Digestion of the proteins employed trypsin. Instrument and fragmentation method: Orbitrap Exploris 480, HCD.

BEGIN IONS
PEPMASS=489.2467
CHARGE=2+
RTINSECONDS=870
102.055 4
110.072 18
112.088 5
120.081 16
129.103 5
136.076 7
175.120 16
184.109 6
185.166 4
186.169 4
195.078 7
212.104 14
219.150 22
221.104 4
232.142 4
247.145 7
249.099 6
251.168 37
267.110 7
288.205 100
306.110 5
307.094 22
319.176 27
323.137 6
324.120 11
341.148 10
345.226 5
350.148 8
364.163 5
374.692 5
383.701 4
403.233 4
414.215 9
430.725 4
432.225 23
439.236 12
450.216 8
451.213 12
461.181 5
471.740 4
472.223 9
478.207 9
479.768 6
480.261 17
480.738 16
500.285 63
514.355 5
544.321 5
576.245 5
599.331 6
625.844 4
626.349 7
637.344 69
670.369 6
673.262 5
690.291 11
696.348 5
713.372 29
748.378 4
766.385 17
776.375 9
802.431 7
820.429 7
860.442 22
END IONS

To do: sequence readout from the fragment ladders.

For the precursor at m/z 489.2467 in charge state 2+, the neutral mass is 976.479 Da.

The y-ion series, read from the C-terminus, with a start of 19.018 (water plus a proton):
y1 175.120: +156.102 = R
y2 288.205: +113.085 = L/I
y3 403.233: +115.028 = D
y4 500.285: +97.052 = P
y5 637.344: +137.059 = H
y6 766.385: +129.041 = E
Subtracting the last y ion from MH+: 211.10 = a gap (could be N + P, in either order)

The b series is read from the N-terminus and starts from a proton (1.007):
b2 212.104: +211.097 = a gap (could be N + P, in either order)
b3 341.148: +129.044 = E
b4 478.207: +137.059 = H
b6 690.291: +212.084 = a gap (could be D + P, in either order)
Step from the final b ion to the whole peptide (MH+ - H2O): 269.18 = a gap (could be L/I + R, in either order)

The steps fix {211.097}EHPDLR, where a mass stands for residues that they leave open. L is written for L/I.

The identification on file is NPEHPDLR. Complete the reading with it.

NP accounts for the 211.097 gap (calc. 211.096).
Whole peptide: calculated 976.473 Da, measured 976.479.

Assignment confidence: very high
Identified fragments:
102.055	immonium E
110.072	immonium H
112.088	immonium R-NH3
175.120	y1
184.109	a2
195.078	b2-NH3
212.104	b2
249.099	int(EH-H2O)
267.110	int(EH)
288.205	y2
319.176	y5 2+
323.137	b3-H2O
324.120	b3-NH3
341.148	b3
350.148	int(HPD)
364.163	int(PEH)
374.692	y6-H2O 2+
383.701	y6 2+
403.233	y3
432.225	y7 2+
461.181	b4-NH3
478.207	b4
480.738	p-NH3 2+
500.285	y4
576.245	int(PEHPD)
637.344	y5
673.262	b6-NH3
690.291	b6
748.378	y6-H2O
766.385	y6